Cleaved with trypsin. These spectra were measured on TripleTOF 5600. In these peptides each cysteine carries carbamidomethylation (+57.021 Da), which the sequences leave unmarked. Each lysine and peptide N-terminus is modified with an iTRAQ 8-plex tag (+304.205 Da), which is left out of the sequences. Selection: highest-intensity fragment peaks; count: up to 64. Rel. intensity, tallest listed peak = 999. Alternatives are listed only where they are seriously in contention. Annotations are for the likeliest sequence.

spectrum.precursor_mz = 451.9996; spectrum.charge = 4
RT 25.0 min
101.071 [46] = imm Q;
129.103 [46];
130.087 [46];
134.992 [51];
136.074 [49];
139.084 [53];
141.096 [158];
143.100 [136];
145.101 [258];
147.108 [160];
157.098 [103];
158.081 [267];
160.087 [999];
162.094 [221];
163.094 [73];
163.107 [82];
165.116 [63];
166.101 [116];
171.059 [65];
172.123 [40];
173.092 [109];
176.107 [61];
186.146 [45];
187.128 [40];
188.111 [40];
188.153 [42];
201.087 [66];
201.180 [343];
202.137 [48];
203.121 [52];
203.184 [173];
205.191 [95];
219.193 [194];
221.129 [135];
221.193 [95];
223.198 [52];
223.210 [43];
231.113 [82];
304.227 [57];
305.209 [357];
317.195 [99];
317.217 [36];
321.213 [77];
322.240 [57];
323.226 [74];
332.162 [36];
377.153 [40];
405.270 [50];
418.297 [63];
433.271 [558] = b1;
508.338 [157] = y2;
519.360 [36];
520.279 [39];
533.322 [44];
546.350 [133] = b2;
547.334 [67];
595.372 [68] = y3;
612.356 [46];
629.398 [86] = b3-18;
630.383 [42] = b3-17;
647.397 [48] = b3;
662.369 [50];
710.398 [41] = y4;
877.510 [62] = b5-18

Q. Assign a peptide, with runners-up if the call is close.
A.
1) QLTFTAEDSGK | almost certain, 99%

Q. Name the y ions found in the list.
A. y2, y3 and y4.